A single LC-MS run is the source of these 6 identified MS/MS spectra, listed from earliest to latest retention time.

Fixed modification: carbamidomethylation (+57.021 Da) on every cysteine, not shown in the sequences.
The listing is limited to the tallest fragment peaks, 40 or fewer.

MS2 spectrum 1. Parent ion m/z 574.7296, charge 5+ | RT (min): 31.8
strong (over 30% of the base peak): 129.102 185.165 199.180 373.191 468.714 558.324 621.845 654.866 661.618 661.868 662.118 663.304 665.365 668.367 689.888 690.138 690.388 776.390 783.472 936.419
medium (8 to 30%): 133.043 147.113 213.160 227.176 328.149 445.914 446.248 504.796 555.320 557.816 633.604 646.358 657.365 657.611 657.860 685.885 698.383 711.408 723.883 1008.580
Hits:
* ILNGGKDIKKEPIQPETPQPKPSVQK: fairly high
Precursor error: +1.5 ppm
Bond coverage: 8 of 25
Peak annotations: y1-H2O = 129.102, y1 = 147.113, a2 = 199.180, b2 = 227.176, int(PET) = 328.149, y12 3+ = 445.914, y12 3+ M+1 = 446.248, y9 2+ = 504.796, y10 2+ = 555.320, y5 = 558.324, y12 2+ = 668.367, b7 = 698.383, y13-NH3 2+ = 723.883, y7 = 783.472, y9 = 1008.580

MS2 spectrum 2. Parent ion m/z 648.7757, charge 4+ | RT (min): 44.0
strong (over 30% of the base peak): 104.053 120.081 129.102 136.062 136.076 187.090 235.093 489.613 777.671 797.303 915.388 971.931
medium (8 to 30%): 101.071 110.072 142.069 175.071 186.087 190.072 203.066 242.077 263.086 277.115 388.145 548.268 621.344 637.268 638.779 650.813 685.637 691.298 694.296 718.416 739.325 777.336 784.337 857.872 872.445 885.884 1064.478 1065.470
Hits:
* MMDSGQIDFYQHDKVCSNTCR: fairly high
Precursor error: +2.9 ppm
Bond coverage: 9 of 20
Peak annotations: imm. Q = 101.071, imm. M = 104.053, imm. H = 110.072, imm. F = 120.081, imm. Y = 136.076, int(DS-CO) = 175.071, int(GQ) = 186.087, int(DS) = 203.066, a2 = 235.093, b2 = 263.086, int(DSGQ) = 388.145, y5 = 637.268, y10 2+ = 638.779, y11-NH3 2+ = 694.296, y19 3+ = 777.336, y19 3+ M+1 = 777.671, y12 2+ = 784.337, y6 = 797.303, y13 2+ = 857.872, y14 2+ = 915.388, y15 2+ = 971.931, y17 2+ = 1064.478

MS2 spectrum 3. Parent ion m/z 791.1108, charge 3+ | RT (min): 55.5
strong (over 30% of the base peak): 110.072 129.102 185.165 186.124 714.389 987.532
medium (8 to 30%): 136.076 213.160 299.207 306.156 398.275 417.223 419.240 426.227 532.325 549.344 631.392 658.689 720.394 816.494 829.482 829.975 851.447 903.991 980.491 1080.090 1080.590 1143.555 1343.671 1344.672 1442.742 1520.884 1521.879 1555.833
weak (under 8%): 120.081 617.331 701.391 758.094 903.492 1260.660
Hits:
* VIGKPAHLIVSLYEHPSINQR: high
Precursor error: -2.8 ppm
Bond coverage: 14 of 20
Peak annotations: imm. H = 110.072, imm. Y = 136.076, a2 = 185.165, int(GK) = 186.124, b2 = 213.160, int(IGK) = 299.207, int(PAH) = 306.156, b4 = 398.275, y3 = 417.223, int(PAHL) = 419.240, y7 2+ = 426.227, int(PAHLI) = 532.325, b6-NH3 = 549.344, y5 = 617.331, int(PAHLIV) = 631.392, y18 3+ = 701.391, y6 = 714.389, y19 3+ = 720.394, y20 3+ = 758.094, b15 2+ = 829.482, y7 = 851.447, y15 2+ = 903.492, y15 2+ M+1 = 903.991, y8 = 980.491, y17 2+ = 987.532, y19 2+ = 1080.090, y19 2+ M+1 = 1080.590, y9 = 1143.555, y11 = 1343.671, y11 M+1 = 1344.672, y12 = 1442.742, b14 = 1520.884, b14 M+1 = 1521.879, y13 = 1555.833

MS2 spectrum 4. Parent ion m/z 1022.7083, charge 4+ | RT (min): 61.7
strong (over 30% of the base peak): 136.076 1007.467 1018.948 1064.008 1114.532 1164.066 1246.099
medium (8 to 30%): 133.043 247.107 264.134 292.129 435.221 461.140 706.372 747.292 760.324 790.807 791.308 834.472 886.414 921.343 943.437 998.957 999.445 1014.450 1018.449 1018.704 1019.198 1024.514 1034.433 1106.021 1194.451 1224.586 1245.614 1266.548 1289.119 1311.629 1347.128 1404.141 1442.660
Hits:
* QYCGKGEDLCANDSYVTIQNSELMSGSMDKGTLGSGSK: fairly high
Precursor error: +3.1 ppm
Bond coverage: 16 of 37
Peak annotations: imm. C(cam) = 133.043, imm. Y = 136.076, a2 = 264.134, b2 = 292.129, y5 = 435.221, y8 = 706.372, b13-H2O 2+ = 747.292, b14-H2O 2+ = 790.807, b14-NH3 2+ = 791.308, y9 = 834.472, y18 2+ = 886.414, b8-NH3 = 921.343, y19 2+ = 943.437, y20-NH3 2+ = 998.957, y20 2+ = 1007.467, p-NH3 4+ = 1018.449, p-NH3 4+ M+1 = 1018.704, p-NH3 4+ M+2 = 1018.948, p-NH3 4+ M+3 = 1019.198, b9-NH3 = 1034.433, y21 2+ = 1064.008, y22-NH3 2+ = 1106.021, y22 2+ = 1114.532, y23 2+ = 1164.066, b10-NH3 = 1194.451, y13 = 1224.586, y24 2+ = 1245.614, b35 3+ = 1266.548, y25 2+ = 1289.119, y14 = 1311.629, y15 = 1442.660

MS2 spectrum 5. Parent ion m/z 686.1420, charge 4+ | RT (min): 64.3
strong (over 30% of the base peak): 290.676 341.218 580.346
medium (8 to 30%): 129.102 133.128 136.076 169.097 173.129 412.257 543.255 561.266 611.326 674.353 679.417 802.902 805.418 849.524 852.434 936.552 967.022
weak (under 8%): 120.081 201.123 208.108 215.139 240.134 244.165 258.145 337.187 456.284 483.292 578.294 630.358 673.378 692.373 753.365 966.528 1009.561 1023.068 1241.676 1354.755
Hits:
* QPAPTTIGGLNKKPMSLASGLVPAAPPK: fairly high
Precursor error: +2.9 ppm
Bond coverage: 8 of 27
Peak annotations: y1-H2O = 129.102, int(PA) = 169.097, int(SL-CO) = 173.129, int(SL) = 201.123, b2-H2O = 208.108, int(TI) = 215.139, int(PAA) = 240.134, y2 = 244.165, int(SGL) = 258.145, y6 2+ = 290.676, int(PAAP) = 337.187, y3 = 341.218, y4 = 412.257, y5 = 483.292, b6-H2O = 578.294, y6 = 580.346, y7 = 679.417, b9-H2O = 805.418, y9 = 849.524, y10 = 936.552, b20-H2O 2+ = 966.528, b20-NH3 2+ = 967.022, b21-H2O 2+ = 1023.068

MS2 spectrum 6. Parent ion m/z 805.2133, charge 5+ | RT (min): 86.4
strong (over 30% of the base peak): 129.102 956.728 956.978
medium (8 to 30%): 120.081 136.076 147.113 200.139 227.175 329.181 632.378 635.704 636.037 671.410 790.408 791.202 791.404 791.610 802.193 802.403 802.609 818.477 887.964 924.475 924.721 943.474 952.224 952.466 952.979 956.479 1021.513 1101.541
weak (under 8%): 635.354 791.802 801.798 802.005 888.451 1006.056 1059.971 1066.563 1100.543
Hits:
* AKEFTNVYIKNFGEDMDDERLKDLFGKFGPALSVK: fairly high
Precursor error: +0.1 ppm
Bond coverage: 10 of 34
Peak annotations: imm. F = 120.081, y1-H2O = 129.102, imm. Y = 136.076, y1 = 147.113, b2 = 200.139, b3 = 329.181, y12 2+ = 632.378, y17 3+ = 635.704, y17 3+ M+1 = 636.037, y7 = 671.410, b7 = 790.408, y8 = 818.477, y25 3+ = 943.474, b9 = 1066.563

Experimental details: The sample under study is from Homo sapiens. The sample: extract: whole proteome; method: triplex SILAC (light/medium/heavy), basic reversed-phase fractionation, Q Exactive; silac mix: light lenalidomide 1 uM, medium lenalidomide 10 uM, heavy DMSO; fraction: 04. The proteins had been digested by trypsin. Fragmentation was carried out by HCD.